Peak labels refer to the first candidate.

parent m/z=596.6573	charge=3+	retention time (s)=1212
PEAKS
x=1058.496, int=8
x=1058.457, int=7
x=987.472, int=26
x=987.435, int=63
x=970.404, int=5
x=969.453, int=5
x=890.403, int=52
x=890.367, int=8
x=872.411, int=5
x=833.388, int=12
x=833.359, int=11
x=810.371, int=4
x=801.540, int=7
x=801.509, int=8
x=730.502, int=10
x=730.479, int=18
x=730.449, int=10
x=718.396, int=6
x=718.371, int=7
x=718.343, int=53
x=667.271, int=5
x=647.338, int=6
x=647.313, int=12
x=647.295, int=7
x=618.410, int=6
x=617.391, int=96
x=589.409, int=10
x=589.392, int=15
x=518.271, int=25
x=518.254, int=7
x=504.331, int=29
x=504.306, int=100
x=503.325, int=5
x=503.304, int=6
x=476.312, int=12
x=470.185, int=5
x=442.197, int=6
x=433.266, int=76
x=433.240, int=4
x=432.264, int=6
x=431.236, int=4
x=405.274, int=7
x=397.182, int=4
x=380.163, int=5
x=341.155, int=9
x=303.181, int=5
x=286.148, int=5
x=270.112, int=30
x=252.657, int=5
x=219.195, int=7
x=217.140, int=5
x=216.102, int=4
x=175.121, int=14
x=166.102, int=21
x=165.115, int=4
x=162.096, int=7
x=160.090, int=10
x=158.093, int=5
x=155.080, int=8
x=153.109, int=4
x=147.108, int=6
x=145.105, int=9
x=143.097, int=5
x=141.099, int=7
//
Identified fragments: 175.121 = y1 | 303.181 = y2 | 431.236 = y3 | 518.271 = y4 | 647.313 = y5 | 718.343 = y6 | 833.388 = y7 | 890.403 = y8 | 987.435 = y9 | 1058.496 = y10 | 433.266 = b1 | 504.306 = b2 | 617.391 = b3 | 730.479 = b4 | 801.509 = b5 | 158.093 = y1-17 | 286.148 = y2-17 | 969.453 = y9-18 | 970.404 = y9-17 | 405.274 = a1 | 476.312 = a2 | 589.392 = a3 | 270.112 = internal-PGD
Shortlist:
#1 (itraq8)-QALIAPGDAESQQR 0.99
Precursor error: +1.1 ppm; Matched intensity: 66%; Backbone bonds with an ion: 13 of 13; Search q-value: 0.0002; Taxon: Felis catus

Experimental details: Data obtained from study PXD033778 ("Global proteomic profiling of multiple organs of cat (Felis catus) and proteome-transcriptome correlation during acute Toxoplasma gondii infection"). Sample origin: Felis catus. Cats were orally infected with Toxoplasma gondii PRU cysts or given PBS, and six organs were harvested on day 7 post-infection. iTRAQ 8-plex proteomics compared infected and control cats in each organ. Sample conditions: time: 7 days post-infection. Peptides were produced with trypsin as the protease. Instrument of acquisition: TripleTOF 5600.